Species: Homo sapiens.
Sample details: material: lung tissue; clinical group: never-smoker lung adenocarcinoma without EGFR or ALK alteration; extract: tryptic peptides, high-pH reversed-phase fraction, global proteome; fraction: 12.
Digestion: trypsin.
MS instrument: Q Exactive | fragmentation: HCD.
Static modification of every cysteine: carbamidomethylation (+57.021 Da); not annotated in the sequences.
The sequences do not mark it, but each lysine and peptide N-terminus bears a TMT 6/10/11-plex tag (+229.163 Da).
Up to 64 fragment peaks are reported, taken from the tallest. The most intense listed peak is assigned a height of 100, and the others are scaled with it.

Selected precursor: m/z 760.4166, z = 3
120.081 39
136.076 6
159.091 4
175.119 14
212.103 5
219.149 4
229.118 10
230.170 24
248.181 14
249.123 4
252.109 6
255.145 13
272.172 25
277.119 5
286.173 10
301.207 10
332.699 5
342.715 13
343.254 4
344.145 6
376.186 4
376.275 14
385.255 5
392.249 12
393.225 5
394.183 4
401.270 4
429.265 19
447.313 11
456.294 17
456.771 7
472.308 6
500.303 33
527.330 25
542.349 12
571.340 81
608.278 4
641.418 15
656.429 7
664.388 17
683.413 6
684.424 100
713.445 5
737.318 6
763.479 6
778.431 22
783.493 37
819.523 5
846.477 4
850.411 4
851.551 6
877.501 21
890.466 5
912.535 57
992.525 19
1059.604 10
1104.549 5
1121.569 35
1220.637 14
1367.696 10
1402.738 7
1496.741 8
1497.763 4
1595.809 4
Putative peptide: AQAALVEFVEDVNHAAIPR
ID confidence: high
Precursor mass error: +0.3 ppm
Intensity explained: 80%
Organism: Homo sapiens
Neutral mass: 2278.228 Da
Stretches of unproven order: none
Fragment ions: imm. F (120.081) | y1 (175.119) | int VE (229.118) | whole tag (230.170) | int EF-CO (249.123) | int NH (252.109) | y2-NH3 (255.145) | y2 (272.172) | int EF (277.119) | b1 (301.207) | y6++ (332.699) | int VED (344.145) | int VEF (376.186) | y3 (385.255) | int HAAI (393.225) | int NHAA (394.183) | a2 (401.270) | b2 (429.265) | y4 (456.294) | a3 (472.308) | b3 (500.303) | y5 (527.330) | b4 (571.340) | a5 (656.429) | y6 (664.388) | b5 (684.424) | y7 (778.431) | b6 (783.493) | y8 (877.501) | y16++ (890.466) | b7 (912.535) | y9 (992.525) | b8 (1059.604) | y10-NH3 (1104.549) | y10 (1121.569) | y11 (1220.637) | y12 (1367.696) | b11 (1402.738) | y13 (1496.741) | y14 (1595.809)